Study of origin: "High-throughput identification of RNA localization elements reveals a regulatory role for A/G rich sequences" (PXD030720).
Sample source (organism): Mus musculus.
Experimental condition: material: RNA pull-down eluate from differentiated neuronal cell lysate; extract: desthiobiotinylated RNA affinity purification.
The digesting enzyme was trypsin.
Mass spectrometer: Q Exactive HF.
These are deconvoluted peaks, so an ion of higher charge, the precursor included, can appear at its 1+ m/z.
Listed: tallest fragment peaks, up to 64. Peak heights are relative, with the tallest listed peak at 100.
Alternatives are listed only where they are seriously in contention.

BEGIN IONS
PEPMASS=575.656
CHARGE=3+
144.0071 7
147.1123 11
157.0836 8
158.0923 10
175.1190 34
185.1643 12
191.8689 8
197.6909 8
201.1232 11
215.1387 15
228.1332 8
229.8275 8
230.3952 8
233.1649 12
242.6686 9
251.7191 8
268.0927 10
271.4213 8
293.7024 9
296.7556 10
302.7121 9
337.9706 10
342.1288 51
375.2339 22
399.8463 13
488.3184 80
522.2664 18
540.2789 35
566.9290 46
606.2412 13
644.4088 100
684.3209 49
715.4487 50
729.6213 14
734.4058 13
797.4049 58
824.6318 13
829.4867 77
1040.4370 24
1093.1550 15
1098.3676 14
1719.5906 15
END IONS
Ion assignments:
mz,ion
158.0923,y1-NH3
175.1190,y1
201.1232,internal TV
215.1387,internal IT
228.1332,internal AGV
342.1288,b3
375.2339,y3
488.3184,y4
644.4088,y6
684.3209,b6
715.4487,y7
797.4049,b7
829.4867,y8
Suggested sequence: DPEITQLVNAGVLTVR [99%]
Formula: C75H129N21O25